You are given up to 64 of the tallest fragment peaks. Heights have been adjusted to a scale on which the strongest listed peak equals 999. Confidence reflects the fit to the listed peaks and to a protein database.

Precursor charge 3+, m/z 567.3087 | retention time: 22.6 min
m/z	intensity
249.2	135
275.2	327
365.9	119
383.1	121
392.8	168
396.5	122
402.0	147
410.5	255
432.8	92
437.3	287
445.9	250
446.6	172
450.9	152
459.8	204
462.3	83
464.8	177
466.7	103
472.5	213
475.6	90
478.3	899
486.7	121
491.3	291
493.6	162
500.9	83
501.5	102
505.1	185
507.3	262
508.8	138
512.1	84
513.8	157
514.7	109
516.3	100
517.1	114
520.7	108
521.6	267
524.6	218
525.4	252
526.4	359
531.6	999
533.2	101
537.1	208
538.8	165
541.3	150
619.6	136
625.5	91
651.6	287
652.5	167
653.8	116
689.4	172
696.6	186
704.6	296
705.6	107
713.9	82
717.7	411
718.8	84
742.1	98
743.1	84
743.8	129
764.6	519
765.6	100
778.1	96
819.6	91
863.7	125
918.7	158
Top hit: EHGKGTNLVLFNDKK
Confidence: 90%
Modifications: none; Molecular formula: C75H122N22O23; Precursor mass error: -0.6 ppm; Explained intensity: 17%; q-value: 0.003; Precursor neutral mass: 1698.904 Da
Marked peaks:
| m/z | ion |
|---|---|
| 249.2 | b2-H2O |
| 275.2 | y2 |
| 525.4 | b10++ |
| 651.6 | y5 |
| 717.7 | y13++ |
| 764.6 | y6 |
| 765.6 | y6 13C |
| 863.7 | y7 |

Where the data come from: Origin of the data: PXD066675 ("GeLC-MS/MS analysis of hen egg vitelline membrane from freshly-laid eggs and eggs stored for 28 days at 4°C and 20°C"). The biological material was derived from Gallus gallus. Digestion enzyme: trypsin. Spectra were acquired on LTQ Orbitrap Velos. Fragment m/z values are accurate only to about 0.5.